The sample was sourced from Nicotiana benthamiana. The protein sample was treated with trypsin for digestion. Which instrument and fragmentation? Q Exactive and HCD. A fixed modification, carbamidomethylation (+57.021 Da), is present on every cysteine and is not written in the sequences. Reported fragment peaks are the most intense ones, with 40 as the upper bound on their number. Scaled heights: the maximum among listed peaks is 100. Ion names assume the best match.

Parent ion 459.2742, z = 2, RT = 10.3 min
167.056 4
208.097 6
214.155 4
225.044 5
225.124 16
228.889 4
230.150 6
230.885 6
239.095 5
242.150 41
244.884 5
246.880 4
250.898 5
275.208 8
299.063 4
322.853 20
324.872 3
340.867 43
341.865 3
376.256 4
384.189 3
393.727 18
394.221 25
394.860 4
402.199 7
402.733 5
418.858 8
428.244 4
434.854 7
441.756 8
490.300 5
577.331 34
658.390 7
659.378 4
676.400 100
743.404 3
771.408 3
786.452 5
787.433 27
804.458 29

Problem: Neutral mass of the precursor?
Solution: A neutral mass of 916.534 Da follows from (m/z − 1.00728) × 2.

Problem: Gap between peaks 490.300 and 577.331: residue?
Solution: Taking the difference yields 87.031, in agreement with serine (S), residue mass 87.032.

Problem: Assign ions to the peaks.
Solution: 275.21: y(2) | 376.26: y(3) | 490.30: y(4) | 577.33: y(5) | 676.40: y(6) | 804.46: y(7) | 402.73: y(7)++ | 242.15: b(2) | 658.39: y(6)-H2O | 659.38: y(6)-NH3 | 786.45: y(7)-H2O | 787.43: y(7)-NH3 | 393.73: y(7)-H2O++ | 394.22: y(7)-NH3++ | 225.12: b(2)-NH3 | 214.16: a(2) | 230.15: internal TK | 402.20: internal VSNT

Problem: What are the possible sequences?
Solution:
- IQVSNTKK (0.99)

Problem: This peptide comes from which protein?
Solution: Uncharacterized protein At2g34160 (LOC104237593, A0A1U7XKD4, Nicotiana sylvestris), residues 44 to 51; the same sequence is also encoded elsewhere (other genes: 5).